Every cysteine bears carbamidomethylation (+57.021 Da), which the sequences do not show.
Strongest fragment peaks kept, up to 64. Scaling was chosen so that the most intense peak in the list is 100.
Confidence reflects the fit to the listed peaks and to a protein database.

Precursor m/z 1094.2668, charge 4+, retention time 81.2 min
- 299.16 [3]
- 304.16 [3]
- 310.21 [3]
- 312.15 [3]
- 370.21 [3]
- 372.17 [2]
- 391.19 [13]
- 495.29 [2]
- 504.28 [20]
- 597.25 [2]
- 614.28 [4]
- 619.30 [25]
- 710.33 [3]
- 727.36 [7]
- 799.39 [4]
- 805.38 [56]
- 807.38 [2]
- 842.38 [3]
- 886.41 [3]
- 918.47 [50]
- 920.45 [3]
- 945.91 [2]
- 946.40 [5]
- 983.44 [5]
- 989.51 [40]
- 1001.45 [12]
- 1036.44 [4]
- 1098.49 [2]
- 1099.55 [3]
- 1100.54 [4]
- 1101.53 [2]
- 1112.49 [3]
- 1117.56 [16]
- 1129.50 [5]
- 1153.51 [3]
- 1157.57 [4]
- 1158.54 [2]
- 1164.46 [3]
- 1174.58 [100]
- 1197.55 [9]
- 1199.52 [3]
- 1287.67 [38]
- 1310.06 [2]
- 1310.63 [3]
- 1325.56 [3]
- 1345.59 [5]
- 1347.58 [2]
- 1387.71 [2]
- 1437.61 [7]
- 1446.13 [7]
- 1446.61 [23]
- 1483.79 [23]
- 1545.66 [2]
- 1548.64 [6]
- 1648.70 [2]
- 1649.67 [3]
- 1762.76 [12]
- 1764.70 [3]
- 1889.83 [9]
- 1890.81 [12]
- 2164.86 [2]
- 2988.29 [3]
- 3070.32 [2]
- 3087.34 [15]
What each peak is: 304.16 -> y2 | 310.21 -> PVL internal | 312.15 -> DPV internal | 370.21 -> LGQA internal | 372.17 -> b3 | 391.19 -> y3 | 495.29 -> PVLGQ internal | 504.28 -> y4 | 597.25 -> b5-NH3 | 614.28 -> b5 | 619.30 -> y5 | 710.33 -> b6-NH3 | 727.36 -> b6 | 805.38 -> y6 | 842.38 -> b7 | 918.47 -> y7 | 945.91 -> b16^2 | 989.51 -> y8 | 1099.55 -> y9-H2O | 1100.54 -> y9-NH3 | 1101.53 -> y20^2 | 1117.56 -> y9 | 1157.57 -> y10-NH3 | 1174.58 -> y10 | 1199.52 -> b10 | 1287.67 -> y11 | 1437.61 -> b26-NH3^2 | 1446.13 -> b26^2 | 1483.79 -> y13 | 1548.64 -> b13 | 1762.76 -> b15 | 1890.81 -> b16 | 2988.29 -> b27 | 3070.32 -> b28-NH3 | 3087.34 -> b28
Interpretation: IEEQNLN[Deamidated]GHYFSDVDQPGKETSQASDPVLGQALWDLSER (prob. 0.98)
Modifications: deamidation on N7
Calculated monoisotopic mass: 4373.0360 Da
Error: +0.5 ppm
Backbone bonds with an ion: 21 of 38
Source protein: Uncharacterized protein (SMACR_03183, A0A8S8ZYU0)
Residues: 278-316
Taxon: Sordaria macrospora
Observed mass: 4373.038 Da
Stretches of unproven order: I1-E3, Q4-N5, G8-Y10, F11-D13, V14-D15, P17-K19, E20-D26, E38-R39

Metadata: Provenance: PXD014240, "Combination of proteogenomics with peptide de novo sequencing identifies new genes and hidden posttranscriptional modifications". The sample analysed here came from Sordaria macrospora. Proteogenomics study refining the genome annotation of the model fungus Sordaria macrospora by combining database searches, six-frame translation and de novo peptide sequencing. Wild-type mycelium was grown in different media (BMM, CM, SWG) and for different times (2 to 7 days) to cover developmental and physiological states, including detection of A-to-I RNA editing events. Sample details: strain: R19027 (wild type); genotype: wild type; genome: PRJNA391581; material: mycelium; time: 7 days; medium: BMM liquid medium; method: trypsin digestion, pH 8. Protease used: trypsin.